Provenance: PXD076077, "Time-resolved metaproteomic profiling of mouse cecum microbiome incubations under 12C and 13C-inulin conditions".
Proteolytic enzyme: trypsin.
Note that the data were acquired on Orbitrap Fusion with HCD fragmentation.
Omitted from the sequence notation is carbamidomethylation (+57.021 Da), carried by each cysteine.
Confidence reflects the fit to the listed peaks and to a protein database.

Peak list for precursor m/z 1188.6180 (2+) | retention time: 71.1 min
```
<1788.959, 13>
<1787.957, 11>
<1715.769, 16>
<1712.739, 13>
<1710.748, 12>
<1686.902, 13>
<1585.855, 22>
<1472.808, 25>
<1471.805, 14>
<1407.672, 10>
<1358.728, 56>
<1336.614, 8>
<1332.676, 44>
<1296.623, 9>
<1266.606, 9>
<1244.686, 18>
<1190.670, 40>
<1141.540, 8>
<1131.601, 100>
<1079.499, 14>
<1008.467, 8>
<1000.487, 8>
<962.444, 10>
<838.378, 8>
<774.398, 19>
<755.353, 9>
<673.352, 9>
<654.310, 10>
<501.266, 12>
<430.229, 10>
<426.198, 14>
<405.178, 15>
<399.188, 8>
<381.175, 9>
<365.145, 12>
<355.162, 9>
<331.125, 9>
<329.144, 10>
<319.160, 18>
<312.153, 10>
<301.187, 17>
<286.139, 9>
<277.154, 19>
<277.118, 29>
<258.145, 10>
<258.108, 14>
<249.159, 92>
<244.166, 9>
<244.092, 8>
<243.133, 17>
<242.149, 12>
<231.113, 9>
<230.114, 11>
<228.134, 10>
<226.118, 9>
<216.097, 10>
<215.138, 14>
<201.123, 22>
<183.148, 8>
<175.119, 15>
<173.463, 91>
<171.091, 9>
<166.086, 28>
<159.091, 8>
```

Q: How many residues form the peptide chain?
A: It has 23 residues.

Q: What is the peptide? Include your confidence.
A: ELSSATTTNINLPFITATAEGPK (confidence 0.99)

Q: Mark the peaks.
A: 215.138 [a2], 243.133 [b2], 244.166 [y2], 258.108 [internal AEG], 301.187 [y3], 312.153 [b3-18], 355.162 [internal AEGP], 399.188 [b4-18], 430.229 [y4], 501.266 [y5], 673.352 [y7], 774.398 [y8], 1000.487 [b10-18], 1131.601 [y11], 1244.686 [y12], 1358.728 [y13], 1471.805 [y14], 1472.808 [y14 M+1], 1585.855 [y15], 1686.902 [y16], 1787.957 [y17], 1788.959 [y17 M+1]

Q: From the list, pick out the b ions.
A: b2.

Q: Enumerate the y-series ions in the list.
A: y2, y3, y4, y5, y7, y8, y11, y12, y13, y14, y15, y16 and y17.

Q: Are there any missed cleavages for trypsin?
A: Missed sites: 0.

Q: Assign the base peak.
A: The ion at m/z 1131.601 is y11, corresponding to the last 11 residues (PFITATAEGPK), charge 1+.